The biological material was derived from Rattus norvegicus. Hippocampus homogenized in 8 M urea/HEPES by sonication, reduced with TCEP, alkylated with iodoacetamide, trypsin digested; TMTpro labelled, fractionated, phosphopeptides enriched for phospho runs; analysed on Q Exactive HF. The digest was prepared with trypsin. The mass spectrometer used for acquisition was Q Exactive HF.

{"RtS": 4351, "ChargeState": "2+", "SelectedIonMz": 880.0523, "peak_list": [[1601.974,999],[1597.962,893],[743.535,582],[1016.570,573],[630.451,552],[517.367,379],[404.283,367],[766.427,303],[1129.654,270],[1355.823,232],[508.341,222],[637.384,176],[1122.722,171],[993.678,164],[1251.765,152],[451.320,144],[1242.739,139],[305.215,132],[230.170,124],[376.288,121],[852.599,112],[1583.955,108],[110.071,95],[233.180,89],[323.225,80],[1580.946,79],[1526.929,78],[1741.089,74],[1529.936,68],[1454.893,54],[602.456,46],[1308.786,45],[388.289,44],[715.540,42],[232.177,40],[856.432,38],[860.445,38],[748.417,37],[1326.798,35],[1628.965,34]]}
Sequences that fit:
* [+304.2071]-VLLLHLEEGK[+304.2071] [0.99]
Formula: C69[13C]14H141N15[15N]4O21; Precursor mass error: -0.0 ppm; Share of listed intensity explained: 62%; Bond coverage: 8 of 9; Protein match: Unconventional myosin-Va (Myo5a, Q9QYF3); Position in protein: 37-46; Organism: Rattus norvegicus; Stretches of unproven order: H5-L6
Interpreted peaks:
110.071 → immonium H
305.215 → tag ion
376.288 → a(1)
404.283 → b(1)
451.320 → y(1)
508.341 → y(2)
517.367 → b(2)
602.456 → a(3)
630.451 → b(3)
637.384 → y(3)
715.540 → a(4)
743.535 → b(4)
748.417 → y(4)-H2O
766.427 → y(4)
993.678 → b(6)
1016.570 → y(6)
1122.722 → b(7)
1129.654 → y(7)
1242.739 → y(8)
1251.765 → b(8)
1308.786 → b(9)
1355.823 → y(9)